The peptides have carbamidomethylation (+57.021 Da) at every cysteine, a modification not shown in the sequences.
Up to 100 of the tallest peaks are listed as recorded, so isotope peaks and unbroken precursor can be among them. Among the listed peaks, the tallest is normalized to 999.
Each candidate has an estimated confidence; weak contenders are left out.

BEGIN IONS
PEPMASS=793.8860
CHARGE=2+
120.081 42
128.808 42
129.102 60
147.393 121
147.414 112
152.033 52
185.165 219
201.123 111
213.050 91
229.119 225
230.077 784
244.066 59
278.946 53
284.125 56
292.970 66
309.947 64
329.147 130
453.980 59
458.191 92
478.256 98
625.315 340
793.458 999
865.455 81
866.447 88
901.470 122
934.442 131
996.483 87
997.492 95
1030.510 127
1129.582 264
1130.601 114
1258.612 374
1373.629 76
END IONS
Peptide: DNVEVEYIFTTEK (0.99)
PTMs: none | Precursor mass error: +4.0 ppm | Matched intensity: 53% | From protein: Uncharacterized protein LOC113492256 (LOC113492256, A0A7E5VB19) | Protein positions: 66-78 | Precursor neutral mass: 1585.757 Da
Fragment ions: 478.256 [y4+] | 625.315 [y5+] | 901.470 [y7+] | 1030.510 [y8+] | 1129.582 [y9+] | 1258.612 [y10+] | 230.077 [b2+] | 329.147 [b3+] | 458.191 [b4+] | 129.102 [y1-H2O+] | 213.050 [b2-NH3+] | 201.123 [int(VE-CO)] | 229.119 [int(VE)] | 120.081 [F immonium]

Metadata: The study's record names Spodoptera frugiperda and Trichoplusia ni. Recorded for this sample: strain: High Five; material: cells; extract: tryptic peptides, high pH reversed-phase prefractionated; method: MaxQuant Andromeda peak list, HCD FTMS. The enzyme used for digestion was trypsin. Fragment m/z values are singly charged equivalents where a charge could be assigned, and as recorded otherwise.